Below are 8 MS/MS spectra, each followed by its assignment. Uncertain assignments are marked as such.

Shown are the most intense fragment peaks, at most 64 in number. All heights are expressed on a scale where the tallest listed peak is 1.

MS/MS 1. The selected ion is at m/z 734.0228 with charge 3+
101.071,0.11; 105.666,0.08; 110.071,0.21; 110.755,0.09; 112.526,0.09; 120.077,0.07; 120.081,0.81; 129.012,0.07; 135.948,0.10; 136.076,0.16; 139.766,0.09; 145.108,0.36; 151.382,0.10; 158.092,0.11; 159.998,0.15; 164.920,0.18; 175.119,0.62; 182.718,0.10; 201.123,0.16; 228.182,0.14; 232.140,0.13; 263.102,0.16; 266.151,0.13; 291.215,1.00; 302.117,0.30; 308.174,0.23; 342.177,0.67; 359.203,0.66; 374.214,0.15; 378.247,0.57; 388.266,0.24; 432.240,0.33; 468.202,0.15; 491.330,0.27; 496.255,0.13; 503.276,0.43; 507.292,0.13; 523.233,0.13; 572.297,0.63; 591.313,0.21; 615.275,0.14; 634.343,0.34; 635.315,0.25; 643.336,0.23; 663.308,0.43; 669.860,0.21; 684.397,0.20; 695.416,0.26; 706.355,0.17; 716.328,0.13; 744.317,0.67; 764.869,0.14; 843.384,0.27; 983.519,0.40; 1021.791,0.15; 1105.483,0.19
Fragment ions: y1+ = 291.215 | y2+ = 378.247 | y3+ = 491.330 | y5+ = 695.416 | b1+ = 308.174 | b2+ = 468.202 | b3+ = 615.275 | b4+ = 744.317 | b5+ = 843.384 | b7+ = 1105.483 | imm F = 120.081 | imm Y = 136.076 | whole tag = 145.108
Candidate peptides: {"(itraq4)-YC(cam)FEVFDLN(deam)GDGFISK(itraq4)": 0.85}
Theoretical neutral mass: 2199.0438 Da | Backbone bonds with an ion: 10 of 15 | Species: Mus musculus | Observed mass: 2199.047 Da | Order not fixed by the main ion series: F6-D7, L8-D11, G12-F13

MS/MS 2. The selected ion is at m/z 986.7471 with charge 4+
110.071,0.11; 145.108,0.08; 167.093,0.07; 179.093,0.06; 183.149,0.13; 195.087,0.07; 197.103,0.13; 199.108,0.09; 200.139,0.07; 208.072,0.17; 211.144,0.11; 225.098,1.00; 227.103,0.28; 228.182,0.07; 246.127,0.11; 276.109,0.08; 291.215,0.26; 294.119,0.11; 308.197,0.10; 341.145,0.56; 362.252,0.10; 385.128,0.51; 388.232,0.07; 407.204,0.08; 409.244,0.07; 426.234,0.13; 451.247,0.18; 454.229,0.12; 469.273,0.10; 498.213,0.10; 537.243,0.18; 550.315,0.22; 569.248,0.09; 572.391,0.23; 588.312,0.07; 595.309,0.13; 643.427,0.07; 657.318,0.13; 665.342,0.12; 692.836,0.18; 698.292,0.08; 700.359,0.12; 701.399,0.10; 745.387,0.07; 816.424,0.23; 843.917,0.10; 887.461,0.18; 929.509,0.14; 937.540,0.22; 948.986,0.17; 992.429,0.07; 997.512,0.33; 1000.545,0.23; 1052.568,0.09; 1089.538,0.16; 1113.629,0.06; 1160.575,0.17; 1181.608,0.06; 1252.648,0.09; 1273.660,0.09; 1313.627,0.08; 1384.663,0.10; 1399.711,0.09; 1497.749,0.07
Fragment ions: y1+ = 291.215 | y2+ = 451.247 | y3+ = 550.315 | y4+ = 665.342 | y5+ = 937.540 | y5++ = 469.273 | y6+ = 1052.568 | y7+ = 1181.608 | y8+ = 1252.648 | y9+ = 1399.711 | y9++ = 700.359 | y12++ = 843.917 | y14++ = 948.986 | y15++ = 997.512 | y19+++ = 816.424 | b2+ = 225.098 | b3+ = 385.128 | b4+ = 498.213 | b5+ = 569.248 | b6+ = 698.292 | b10+ = 1313.627 | b10++ = 657.318 | b11+ = 1384.663 | b11++ = 692.836 | b12+ = 1497.749 | a2+ = 197.103 | int(IP-CO) = 183.149 | int(PE-CO) = 199.108 | int(IP) = 211.144 | int(PE) = 227.103 | int(LPP) = 308.197 | int(PEN) = 341.145 | int(K(itraq4)D) = 388.232 | int(PPLT) = 409.244 | int(IPEN) = 454.229 | int(EK(itraq4)DA) = 588.312 | int(PPLTAD) = 595.309 | imm H = 110.071 | whole tag = 145.108
Candidate peptides: {"SHC(cam)IAEVEK(itraq4)DAIPENLPPLTADFAEDK(itraq4)DVC(cam)K(itraq4)": 0.99}
Theoretical neutral mass: 3942.9709 Da | Backbone bonds with an ion: 20 of 30 | Species: Bos taurus | Observed mass: 3942.959 Da | Order not fixed by the main ion series: S1-H2, V7-D10, P13-L16, P18-L19, T20-D22

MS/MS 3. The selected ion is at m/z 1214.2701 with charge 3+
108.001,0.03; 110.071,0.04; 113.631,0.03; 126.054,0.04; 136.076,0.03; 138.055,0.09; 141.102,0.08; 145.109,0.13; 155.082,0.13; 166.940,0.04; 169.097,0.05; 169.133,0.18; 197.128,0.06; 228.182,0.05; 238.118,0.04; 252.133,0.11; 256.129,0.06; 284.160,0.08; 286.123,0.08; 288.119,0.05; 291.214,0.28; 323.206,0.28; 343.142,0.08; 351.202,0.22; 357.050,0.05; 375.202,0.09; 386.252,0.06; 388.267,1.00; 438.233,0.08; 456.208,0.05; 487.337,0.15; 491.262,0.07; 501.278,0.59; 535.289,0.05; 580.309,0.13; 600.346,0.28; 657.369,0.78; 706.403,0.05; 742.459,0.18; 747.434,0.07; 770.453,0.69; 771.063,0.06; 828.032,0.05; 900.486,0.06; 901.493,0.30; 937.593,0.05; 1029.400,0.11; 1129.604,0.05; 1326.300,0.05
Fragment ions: y1+ = 291.214 | y2+ = 388.267 | y3+ = 487.337 | b2+ = 386.252 | b3+ = 501.278 | b4+ = 600.346 | b5+ = 657.369 | b6+ = 770.453 | b7+ = 901.493 | a6+ = 742.459 | int(AP-CO) = 141.102 | int(PG) = 155.082 | int(AP) = 169.097 | int(VP-CO) = 169.133 | int(VP) = 197.128 | int(PAS-H2O) = 238.118 | int(PGP) = 252.133 | int(PAS) = 256.129 | int(PVS) = 284.160 | int(PMG) = 286.123 | int(ASE) = 288.119 | int(PMGG) = 343.142 | int(VPGP) = 351.202 | int(PGPVS) = 438.233 | int(PASEA) = 456.208 | whole tag = 145.109
Candidate peptides: {"(itraq4)-IQDVGLMPMGGMVPGPVSAAAPASEAAEEEDVPK(itraq4) as its M+2 isotope": 0.90}
Theoretical neutral mass: 3637.7921 Da | Backbone bonds with an ion: 9 of 33 | Species: Mus musculus | Observed mass: 3639.788 Da (M+2 peak) | Order not fixed by the main ion series: I1-Q2, P8-D31

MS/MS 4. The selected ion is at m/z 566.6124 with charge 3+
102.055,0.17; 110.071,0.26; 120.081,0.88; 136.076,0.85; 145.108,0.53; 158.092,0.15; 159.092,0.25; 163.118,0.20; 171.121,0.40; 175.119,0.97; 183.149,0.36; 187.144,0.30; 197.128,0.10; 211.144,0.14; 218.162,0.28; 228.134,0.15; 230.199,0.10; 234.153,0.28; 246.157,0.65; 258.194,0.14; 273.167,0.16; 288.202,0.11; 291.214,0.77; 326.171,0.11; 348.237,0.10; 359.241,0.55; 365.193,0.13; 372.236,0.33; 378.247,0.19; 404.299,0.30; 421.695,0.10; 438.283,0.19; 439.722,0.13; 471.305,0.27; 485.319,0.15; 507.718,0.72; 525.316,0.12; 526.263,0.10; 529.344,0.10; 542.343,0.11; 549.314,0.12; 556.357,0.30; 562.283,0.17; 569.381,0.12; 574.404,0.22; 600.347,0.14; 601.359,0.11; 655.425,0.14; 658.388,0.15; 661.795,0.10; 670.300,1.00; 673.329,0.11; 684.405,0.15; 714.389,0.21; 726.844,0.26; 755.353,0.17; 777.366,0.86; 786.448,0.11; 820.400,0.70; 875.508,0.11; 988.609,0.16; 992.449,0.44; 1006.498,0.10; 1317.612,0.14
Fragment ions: y1+ = 175.119 | y4+ = 526.263 | y5+ = 673.329 | y6+ = 820.400 | y8++ = 507.718 | y11++ = 670.300 | y12++ = 726.844 | b1+ = 246.157 | b2+ = 359.241 | b4+ = 569.381 | b5+ = 684.405 | y1-NH3+ = 158.092 | b3-H2O+ = 438.283 | a1+ = 218.162 | int(IP-CO) = 183.149 | int(IP) = 211.144 | int(PID) = 326.171 | imm F = 120.081 | imm Y = 136.076 | whole tag = 145.108
Candidate peptides: {"(itraq4)-TIPIDGDFFSYTR with a sodium ion in place of a proton (+21.982 Da) (unlocalised)": 0.90}
Species: Mus musculus | Observed mass: 1696.815 Da

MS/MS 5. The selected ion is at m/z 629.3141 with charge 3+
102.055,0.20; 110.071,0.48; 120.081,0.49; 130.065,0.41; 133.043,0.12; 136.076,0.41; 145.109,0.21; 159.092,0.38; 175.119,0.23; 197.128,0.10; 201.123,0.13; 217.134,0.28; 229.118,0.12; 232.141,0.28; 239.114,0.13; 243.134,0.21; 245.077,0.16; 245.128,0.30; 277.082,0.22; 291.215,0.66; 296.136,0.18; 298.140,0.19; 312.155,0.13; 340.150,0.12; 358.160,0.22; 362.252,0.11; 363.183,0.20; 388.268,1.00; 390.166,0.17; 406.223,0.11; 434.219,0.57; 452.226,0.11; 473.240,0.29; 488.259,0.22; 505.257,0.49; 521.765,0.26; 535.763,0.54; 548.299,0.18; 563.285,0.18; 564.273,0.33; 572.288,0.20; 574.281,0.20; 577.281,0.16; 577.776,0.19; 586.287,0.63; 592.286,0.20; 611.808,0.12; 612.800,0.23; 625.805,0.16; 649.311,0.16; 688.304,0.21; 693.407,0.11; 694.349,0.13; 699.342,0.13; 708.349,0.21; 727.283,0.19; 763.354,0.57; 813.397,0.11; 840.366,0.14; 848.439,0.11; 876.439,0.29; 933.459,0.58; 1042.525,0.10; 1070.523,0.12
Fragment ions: y3+ = 358.160 | b1+ = 232.141 | b2+ = 363.183 | b3+ = 434.219 | b4+ = 505.257 | b5+ = 592.286 | b6+ = 649.311 | b7+ = 763.354 | b8+ = 876.439 | b9+ = 933.459 | b10+ = 1070.523 | b10++ = 535.763 | b11++ = 586.287 | b13++ = 708.349 | b15++ = 813.397 | y2-H2O+ = 243.134 | y3-H2O+ = 340.150 | b5-H2O+ = 574.281 | b11-H2O++ = 577.281 | b11-NH3++ = 577.776 | b12-H2O++ = 625.805 | b13-H2O++ = 699.342 | a3+ = 406.223 | a8+ = 848.439 | a10+ = 1042.525 | int(PF-CO) = 217.134 | int(HT) = 239.114 | int(PF) = 245.128 | int(GHT) = 296.136 | imm E = 102.055 | imm H = 110.071 | imm F = 120.081 | whole tag = 145.109
Candidate peptides: {"(itraq4)-SMAASGNLGHTPFLD(-h2o)EL": 0.60, "(itraq4)-SMAASGNLGHT(-h2o)PFLDEL": 0.25}
The fragments leave the site open.
Species: Mus musculus | Observed mass: 1884.920 Da

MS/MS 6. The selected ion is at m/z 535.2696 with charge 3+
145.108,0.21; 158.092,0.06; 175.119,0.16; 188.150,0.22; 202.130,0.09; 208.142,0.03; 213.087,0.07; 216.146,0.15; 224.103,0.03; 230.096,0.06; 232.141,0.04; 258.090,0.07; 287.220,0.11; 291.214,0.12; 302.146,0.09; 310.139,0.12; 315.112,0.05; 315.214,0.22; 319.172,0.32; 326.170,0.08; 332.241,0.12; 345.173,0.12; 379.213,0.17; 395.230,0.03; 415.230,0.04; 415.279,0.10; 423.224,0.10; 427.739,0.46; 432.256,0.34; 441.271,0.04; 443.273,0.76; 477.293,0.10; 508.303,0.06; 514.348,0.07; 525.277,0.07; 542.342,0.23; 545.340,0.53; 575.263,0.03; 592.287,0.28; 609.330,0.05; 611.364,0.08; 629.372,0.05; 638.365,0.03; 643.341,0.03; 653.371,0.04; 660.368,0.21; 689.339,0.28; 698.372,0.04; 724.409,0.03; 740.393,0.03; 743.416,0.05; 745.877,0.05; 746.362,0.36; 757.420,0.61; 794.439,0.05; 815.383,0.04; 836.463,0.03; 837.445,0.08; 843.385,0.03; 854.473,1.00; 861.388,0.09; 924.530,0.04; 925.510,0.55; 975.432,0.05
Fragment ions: y1+ = 175.119 | y3+ = 319.172 | y4+ = 432.256 | y5+ = 592.287 | y6+ = 689.339 | y6++ = 345.173 | y7+ = 746.362 | y8+ = 861.388 | y9+ = 975.432 | b1+ = 202.130 | b2+ = 315.214 | b3+ = 443.273 | b4+ = 542.342 | b5+ = 629.372 | b6+ = 743.416 | y1-NH3+ = 158.092 | y3-NH3+ = 302.146 | y4-NH3+ = 415.230 | y5-NH3+ = 575.263 | y8-H2O+ = 843.385 | b5-H2O+ = 611.364 | a2+ = 287.220 | a3+ = 415.279 | a4+ = 514.348 | int(GPC(cam)) = 315.112 | whole tag = 145.108
Candidate peptides: {"(itraq4)-GIQVSNN(deam)GPC(cam)LGSR": 0.99}
Theoretical neutral mass: 1602.7906 Da | Backbone bonds with an ion: 12 of 13 | Species: Mus musculus | Observed mass: 1602.787 Da | Order not fixed by the main ion series: G12-S13

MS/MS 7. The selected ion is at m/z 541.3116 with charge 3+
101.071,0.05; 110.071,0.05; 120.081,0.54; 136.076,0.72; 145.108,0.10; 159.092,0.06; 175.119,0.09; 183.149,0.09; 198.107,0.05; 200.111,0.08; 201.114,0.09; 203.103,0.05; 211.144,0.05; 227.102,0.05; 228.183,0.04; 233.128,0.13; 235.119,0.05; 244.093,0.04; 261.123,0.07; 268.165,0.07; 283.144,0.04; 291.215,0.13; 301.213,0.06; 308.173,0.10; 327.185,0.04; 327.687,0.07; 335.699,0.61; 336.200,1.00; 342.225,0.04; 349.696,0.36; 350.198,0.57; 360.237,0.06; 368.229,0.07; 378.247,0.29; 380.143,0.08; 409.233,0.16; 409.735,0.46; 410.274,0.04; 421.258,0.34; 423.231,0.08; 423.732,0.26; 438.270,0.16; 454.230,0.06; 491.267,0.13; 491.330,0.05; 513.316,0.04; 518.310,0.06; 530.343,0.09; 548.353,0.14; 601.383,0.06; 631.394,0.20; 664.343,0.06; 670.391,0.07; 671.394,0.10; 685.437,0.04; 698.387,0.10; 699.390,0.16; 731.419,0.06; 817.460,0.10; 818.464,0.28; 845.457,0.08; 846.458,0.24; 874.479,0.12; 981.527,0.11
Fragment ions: no assignments
Candidate peptides: no reliable match
Observed mass: 1620.913 Da

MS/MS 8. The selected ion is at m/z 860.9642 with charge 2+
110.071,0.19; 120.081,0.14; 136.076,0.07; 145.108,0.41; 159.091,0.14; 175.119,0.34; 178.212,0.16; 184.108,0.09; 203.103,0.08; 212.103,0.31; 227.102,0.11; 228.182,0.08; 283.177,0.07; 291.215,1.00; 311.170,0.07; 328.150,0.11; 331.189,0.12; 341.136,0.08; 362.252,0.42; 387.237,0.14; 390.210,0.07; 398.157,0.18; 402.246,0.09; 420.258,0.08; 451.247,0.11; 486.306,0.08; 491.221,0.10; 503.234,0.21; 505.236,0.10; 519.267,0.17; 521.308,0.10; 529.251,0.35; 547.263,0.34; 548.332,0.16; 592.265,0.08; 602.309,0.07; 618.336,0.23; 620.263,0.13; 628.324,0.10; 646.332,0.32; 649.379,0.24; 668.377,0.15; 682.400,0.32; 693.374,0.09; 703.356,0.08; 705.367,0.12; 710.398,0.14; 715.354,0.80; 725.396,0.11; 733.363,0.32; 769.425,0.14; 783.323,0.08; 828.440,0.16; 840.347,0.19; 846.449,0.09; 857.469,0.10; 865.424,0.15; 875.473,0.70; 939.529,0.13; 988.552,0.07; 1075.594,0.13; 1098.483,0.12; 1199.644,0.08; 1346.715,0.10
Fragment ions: y1+ = 291.215 | y2+ = 362.252 | y3+ = 548.332 | y4+ = 649.379 | y6+ = 875.473 | y7+ = 988.552 | y8+ = 1075.594 | b4+ = 547.263 | b5+ = 646.332 | b6+ = 733.363 | b7+ = 846.449 | y6-H2O+ = 857.469 | b4-H2O+ = 529.251 | b5-H2O+ = 628.324 | b6-H2O+ = 715.354 | b7-H2O+ = 828.440 | a4+ = 519.267 | a5+ = 618.336 | a6+ = 705.367 | int(PE) = 227.102 | int(PET) = 328.150 | imm F = 120.081 | imm W = 159.091 | whole tag = 145.108
Candidate peptides: {"(itraq4)-FDGT(-h2o)VSIPETWAK(itraq4)": 0.50, "(itraq4)-FD(-h2o)GTVSIPETWAK(itraq4)": 0.35}
The fragments leave the site open.
Species: Mus musculus | Observed mass: 1719.914 Da

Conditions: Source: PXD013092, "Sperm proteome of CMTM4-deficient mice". The sample material stems from Mus musculus. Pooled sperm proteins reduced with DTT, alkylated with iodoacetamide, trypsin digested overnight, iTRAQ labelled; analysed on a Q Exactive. Sample details: material: sperm; itraq mix: Cmtm4 knockout and wild type. Cleavage enzyme: trypsin. Instrument for these spectra: Q Exactive.